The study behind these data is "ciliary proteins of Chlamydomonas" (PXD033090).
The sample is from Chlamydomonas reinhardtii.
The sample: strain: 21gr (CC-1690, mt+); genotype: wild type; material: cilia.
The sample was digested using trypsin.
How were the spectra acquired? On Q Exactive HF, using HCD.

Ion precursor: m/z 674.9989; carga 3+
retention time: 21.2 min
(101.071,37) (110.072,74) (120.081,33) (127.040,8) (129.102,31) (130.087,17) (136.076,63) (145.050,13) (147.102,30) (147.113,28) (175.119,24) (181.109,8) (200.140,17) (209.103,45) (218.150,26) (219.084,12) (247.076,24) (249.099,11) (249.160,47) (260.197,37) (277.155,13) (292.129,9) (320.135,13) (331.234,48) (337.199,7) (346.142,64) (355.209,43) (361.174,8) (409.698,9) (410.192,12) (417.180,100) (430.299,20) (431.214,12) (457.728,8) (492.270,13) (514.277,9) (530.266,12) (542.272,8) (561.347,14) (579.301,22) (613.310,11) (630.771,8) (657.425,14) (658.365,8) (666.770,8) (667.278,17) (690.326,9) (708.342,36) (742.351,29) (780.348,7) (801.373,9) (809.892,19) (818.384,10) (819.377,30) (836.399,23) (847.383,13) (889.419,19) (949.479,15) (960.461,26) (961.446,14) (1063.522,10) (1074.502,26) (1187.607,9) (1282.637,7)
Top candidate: IYQHAEFANLQESHHAK 0.99
Monoisotopic mass: 2021.9708 Da | Mass error: +2.0 ppm | Bond coverage: 15 of 16 | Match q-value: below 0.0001 | Protein: Dynein-1-beta heavy chain, flagellar inner arm I1 complex (DHC10, Q9MBF8) | Residues: 811-827 | Residues the ladder does not order: I1-Y2
Assigned peaks: immonium Q at 101.071, immonium H at 110.072, immonium F at 120.081, y1-H2O+ at 129.102, y1-NH3+ at 130.087, immonium Y at 136.076, y1+ at 147.113, internal HA-CO at 181.109, y2-H2O+ at 200.140, internal HA at 209.103, y2+ at 218.150, a2+ at 249.160, b2+ at 277.155, internal YQ at 292.129, y3-H2O+ at 337.199, y3+ at 355.209, y7-H2O++ at 409.698, y7-NH3++ at 410.192, y4+ at 492.270, a4+ at 514.277, b4+ at 542.272, y5+ at 579.301, b5+ at 613.310, y6-H2O+ at 690.326, y6+ at 708.342, b6+ at 742.351, y14-NH3++ at 801.373, y14++ at 809.892, y7-H2O+ at 818.384, y7-NH3+ at 819.377, y7+ at 836.399, b7+ at 889.419, y8+ at 949.479, b8+ at 960.461, y9+ at 1063.522, b9+ at 1074.502